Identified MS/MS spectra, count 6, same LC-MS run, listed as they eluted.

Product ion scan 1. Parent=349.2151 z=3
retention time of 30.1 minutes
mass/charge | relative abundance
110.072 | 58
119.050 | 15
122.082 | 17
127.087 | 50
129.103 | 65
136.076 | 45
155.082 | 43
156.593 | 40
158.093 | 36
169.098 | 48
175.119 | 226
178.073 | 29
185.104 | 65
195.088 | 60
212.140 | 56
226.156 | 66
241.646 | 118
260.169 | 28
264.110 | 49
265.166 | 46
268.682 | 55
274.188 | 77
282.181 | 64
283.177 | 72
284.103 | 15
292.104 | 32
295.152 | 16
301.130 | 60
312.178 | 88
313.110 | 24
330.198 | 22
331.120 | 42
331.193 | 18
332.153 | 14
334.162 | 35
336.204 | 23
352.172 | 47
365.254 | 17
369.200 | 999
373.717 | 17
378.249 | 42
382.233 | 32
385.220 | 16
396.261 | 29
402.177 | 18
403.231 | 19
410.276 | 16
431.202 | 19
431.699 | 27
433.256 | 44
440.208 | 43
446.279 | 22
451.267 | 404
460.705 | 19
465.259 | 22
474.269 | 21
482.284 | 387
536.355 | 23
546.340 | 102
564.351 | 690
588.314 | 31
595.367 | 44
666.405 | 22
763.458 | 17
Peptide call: GPKPALIGHR [99%]
Backbone bonds with an ion: 8 of 9 | Source protein: Glycerophosphodiester phosphodiesterase domain-containing protein 5 (GDPD5, Q8WTR4)
Fragment annotation: Imm-H = 110.072 | a2 = 127.087 | b2 = 155.082 | y2²⁺ = 156.593 | y1-NH3 = 158.093 | internal PA = 169.098 | y1 = 175.119 | y3²⁺ = 185.104 | internal GH = 195.088 | internal PK = 226.156 | y4²⁺ = 241.646 | b3-H2O = 265.166 | internal PAL = 282.181 | b3 = 283.177 | y2-NH3 = 295.152 | y2 = 312.178 | y3-NH3 = 352.172 | y3 = 369.200 | y7-NH3²⁺ = 373.717 | y7²⁺ = 382.233 | internal KPAL = 410.276 | b5-H2O = 433.256 | y8²⁺ = 446.279 | b5 = 451.267 | y4-NH3 = 465.259 | y4 = 482.284 | a6 = 536.355 | b6-H2O = 546.340 | b6 = 564.351 | y5 = 595.367 | y6 = 666.405 | y7 = 763.458

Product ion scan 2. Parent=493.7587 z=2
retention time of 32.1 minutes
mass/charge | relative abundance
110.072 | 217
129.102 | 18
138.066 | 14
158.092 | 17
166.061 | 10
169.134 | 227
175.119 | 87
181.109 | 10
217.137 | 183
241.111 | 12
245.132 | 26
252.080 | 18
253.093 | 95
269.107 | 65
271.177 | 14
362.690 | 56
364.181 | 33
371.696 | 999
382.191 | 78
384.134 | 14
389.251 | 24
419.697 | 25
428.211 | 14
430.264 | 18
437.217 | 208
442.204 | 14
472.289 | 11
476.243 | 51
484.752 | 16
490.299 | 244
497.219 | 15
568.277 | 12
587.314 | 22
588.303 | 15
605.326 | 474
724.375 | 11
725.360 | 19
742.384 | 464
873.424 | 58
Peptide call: LMHDTTLR [99%]
Backbone bonds with an ion: 6 of 7 | Source protein: Glycerophosphodiester phosphodiesterase domain-containing protein 5 (GDPD5, Q8WTR4)
Fragment annotation: Imm-H = 110.072 | y1-NH3 = 158.092 | y1 = 175.119 | a2 = 217.137 | internal MH-CO = 241.111 | b2 = 245.132 | internal HD = 253.093 | internal MH = 269.107 | y2-NH3 = 271.177 | y6-H2O²⁺ = 362.690 | b3-H2O = 364.181 | y6²⁺ = 371.696 | b3 = 382.191 | internal MHD = 384.134 | y3 = 389.251 | y7-H2O²⁺ = 428.211 | y7²⁺ = 437.217 | y4-H2O = 472.289 | precursor-H2O²⁺ = 484.752 | y4 = 490.299 | b4 = 497.219 | y5-H2O = 587.314 | y5-NH3 = 588.303 | y5 = 605.326 | y6-H2O = 724.375 | y6-NH3 = 725.360 | y6 = 742.384 | y7 = 873.424

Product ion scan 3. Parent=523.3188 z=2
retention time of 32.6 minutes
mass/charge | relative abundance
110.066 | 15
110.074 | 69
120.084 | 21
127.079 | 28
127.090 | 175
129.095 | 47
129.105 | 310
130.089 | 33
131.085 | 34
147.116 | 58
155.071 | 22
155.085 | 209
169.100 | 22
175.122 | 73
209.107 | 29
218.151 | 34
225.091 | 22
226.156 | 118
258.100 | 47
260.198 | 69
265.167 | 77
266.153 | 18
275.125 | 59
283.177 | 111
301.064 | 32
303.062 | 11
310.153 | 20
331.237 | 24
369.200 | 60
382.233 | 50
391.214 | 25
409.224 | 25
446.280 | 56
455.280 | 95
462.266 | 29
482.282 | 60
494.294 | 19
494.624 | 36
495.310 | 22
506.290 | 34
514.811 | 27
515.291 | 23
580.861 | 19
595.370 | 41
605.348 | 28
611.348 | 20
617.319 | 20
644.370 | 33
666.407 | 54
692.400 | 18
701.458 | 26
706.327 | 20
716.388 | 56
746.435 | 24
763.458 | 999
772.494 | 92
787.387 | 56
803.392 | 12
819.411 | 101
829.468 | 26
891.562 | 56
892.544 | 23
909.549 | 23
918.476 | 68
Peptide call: GPKPALIGHR [99%]
Backbone bonds with an ion: 7 of 9 | Source protein: Glycerophosphodiester phosphodiesterase domain-containing protein 5 (GDPD5, Q8WTR4)
Fragment annotation: y1 = 175.122 | internal PK = 226.156 | b3-H2O = 265.167 | b3-NH3 = 266.153 | b3 = 283.177 | y3 = 369.200 | y7²⁺ = 382.233 | y8²⁺ = 446.280 | y4 = 482.282 | precursor-NH3²⁺ = 514.811 | y5 = 595.370 | y6 = 666.407 | y7-NH3 = 746.435 | y7 = 763.458 | y8 = 891.562

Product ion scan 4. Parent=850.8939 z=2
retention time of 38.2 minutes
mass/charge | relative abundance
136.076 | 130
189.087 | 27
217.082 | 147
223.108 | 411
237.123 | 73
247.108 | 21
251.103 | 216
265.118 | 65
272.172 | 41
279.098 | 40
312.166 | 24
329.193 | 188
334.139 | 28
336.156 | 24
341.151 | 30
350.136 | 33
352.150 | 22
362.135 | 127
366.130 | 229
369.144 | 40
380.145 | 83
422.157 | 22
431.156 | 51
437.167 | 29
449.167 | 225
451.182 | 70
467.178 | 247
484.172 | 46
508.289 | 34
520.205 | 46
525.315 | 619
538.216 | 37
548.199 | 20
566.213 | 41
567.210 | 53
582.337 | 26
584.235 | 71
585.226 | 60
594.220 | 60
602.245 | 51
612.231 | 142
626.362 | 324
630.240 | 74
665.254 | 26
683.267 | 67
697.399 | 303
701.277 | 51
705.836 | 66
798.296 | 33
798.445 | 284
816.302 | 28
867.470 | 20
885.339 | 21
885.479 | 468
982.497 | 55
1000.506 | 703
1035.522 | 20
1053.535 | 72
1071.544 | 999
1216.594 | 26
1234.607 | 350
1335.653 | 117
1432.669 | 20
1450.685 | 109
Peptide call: SYDTYAN(deam)STATPVGPR [99%]
Backbone bonds with an ion: 12 of 15 | Source protein: Glycerophosphodiester phosphodiesterase domain-containing protein 5 (GDPD5, Q8WTR4)
Fragment annotation: Imm-Y = 136.076 | internal ST = 189.087 | internal DT = 217.082 | a2 = 223.108 | internal TY-CO = 237.123 | internal TY-H2O = 247.108 | b2 = 251.103 | internal TY = 265.118 | y2 = 272.172 | internal YD = 279.098 | y3-NH3 = 312.166 | y3 = 329.193 | internal TYA = 336.156 | internal YAN(deam) = 350.136 | internal YDT-H2O = 362.135 | b3 = 366.130 | internal YDT = 380.145 | internal YAN(deam)S = 437.167 | b4-H2O = 449.167 | internal DTYA = 451.182 | b4 = 467.178 | y5-NH3 = 508.289 | y5 = 525.315 | a5 = 602.245 | b5-H2O = 612.231 | y6 = 626.362 | b5 = 630.240 | b6-H2O = 683.267 | y7 = 697.399 | b6 = 701.277 | b7-H2O = 798.296 | y8 = 798.445 | b7 = 816.302 | y9-H2O = 867.470 | y9 = 885.479 | y10-H2O = 982.497 | y10 = 1000.506 | y11-H2O = 1053.535 | y11 = 1071.544 | y12-H2O = 1216.594 | y12 = 1234.607 | y13 = 1335.653 | y14-H2O = 1432.669 | y14 = 1450.685

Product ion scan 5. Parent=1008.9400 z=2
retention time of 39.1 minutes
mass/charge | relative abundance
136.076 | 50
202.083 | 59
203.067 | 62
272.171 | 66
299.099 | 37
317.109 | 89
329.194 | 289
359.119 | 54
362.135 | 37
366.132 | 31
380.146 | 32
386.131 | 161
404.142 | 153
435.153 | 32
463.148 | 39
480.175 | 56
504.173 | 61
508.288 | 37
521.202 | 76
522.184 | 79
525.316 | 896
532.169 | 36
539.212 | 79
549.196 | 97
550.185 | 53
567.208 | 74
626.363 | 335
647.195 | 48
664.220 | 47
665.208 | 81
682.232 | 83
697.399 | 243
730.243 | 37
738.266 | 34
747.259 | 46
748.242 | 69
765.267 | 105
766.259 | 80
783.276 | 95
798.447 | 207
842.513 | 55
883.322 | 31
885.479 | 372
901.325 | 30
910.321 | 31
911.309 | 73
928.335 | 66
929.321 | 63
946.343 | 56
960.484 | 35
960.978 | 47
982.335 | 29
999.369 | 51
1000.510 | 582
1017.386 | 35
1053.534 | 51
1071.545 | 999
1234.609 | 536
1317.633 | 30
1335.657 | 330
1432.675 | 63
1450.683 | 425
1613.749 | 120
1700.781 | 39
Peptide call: SDNSYDTYAN(deam)STATPVGPR [99%]
Backbone bonds with an ion: 15 of 18 | Source protein: Glycerophosphodiester phosphodiesterase domain-containing protein 5 (GDPD5, Q8WTR4)
Fragment annotation: Imm-Y = 136.076 | internal NS = 202.083 | b2 = 203.067 | y2 = 272.171 | b3-H2O = 299.099 | b3 = 317.109 | y3 = 329.194 | internal YDT-H2O = 362.135 | internal SYD = 366.132 | internal YDT = 380.146 | b4-H2O = 386.131 | b4 = 404.142 | internal DNSY = 480.175 | y5-NH3 = 508.288 | y5 = 525.316 | a5 = 539.212 | b5-H2O = 549.196 | b5-NH3 = 550.185 | b5 = 567.208 | y6 = 626.363 | b6-H2O = 664.220 | b6-NH3 = 665.208 | b6 = 682.232 | y7 = 697.399 | b7-H2O = 765.267 | b7-NH3 = 766.259 | b7 = 783.276 | y8 = 798.447 | y9 = 885.479 | b8-H2O = 928.335 | b8-NH3 = 929.321 | b8 = 946.343 | b9-H2O = 999.369 | y10 = 1000.510 | b9 = 1017.386 | y11-H2O = 1053.534 | y11 = 1071.545 | y12 = 1234.609 | y13 = 1335.657 | y14-H2O = 1432.675 | y14 = 1450.683 | y15 = 1613.749 | y16 = 1700.781

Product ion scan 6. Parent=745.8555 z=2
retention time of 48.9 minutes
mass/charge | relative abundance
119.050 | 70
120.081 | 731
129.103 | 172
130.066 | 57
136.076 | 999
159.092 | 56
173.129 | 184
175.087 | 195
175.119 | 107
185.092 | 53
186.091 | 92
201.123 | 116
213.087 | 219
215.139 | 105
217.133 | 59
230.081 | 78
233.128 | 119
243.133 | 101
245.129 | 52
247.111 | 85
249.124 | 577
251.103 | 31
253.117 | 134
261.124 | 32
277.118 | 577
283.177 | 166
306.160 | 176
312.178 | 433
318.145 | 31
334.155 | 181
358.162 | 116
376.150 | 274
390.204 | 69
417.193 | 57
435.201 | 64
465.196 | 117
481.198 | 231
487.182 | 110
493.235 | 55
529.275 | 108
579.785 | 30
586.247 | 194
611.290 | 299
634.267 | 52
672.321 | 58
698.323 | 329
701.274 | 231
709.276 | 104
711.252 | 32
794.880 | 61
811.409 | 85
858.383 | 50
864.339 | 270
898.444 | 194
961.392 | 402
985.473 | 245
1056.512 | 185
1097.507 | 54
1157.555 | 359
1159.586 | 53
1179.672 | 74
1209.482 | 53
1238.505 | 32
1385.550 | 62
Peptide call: FWTASSLSPSDHR [99%]
Backbone bonds with an ion: 10 of 12 | Source protein: Glycerophosphodiester phosphodiesterase domain-containing protein 5 (GDPD5, Q8WTR4)
Fragment annotation: Imm-F = 120.081 | Imm-W = 159.092 | y1 = 175.119 | a2 = 306.160 | y2 = 312.178 | b2 = 334.155 | b3-H2O = 417.193 | b3 = 435.201 | y9²⁺ = 493.235 | y5 = 611.290 | y12²⁺ = 672.321 | y6 = 698.323 | y7 = 811.409 | y8 = 898.444 | y9 = 985.473 | y10 = 1056.512 | y11 = 1157.555

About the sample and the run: Source organism: Homo sapiens. Method used for fragmentation: HCD.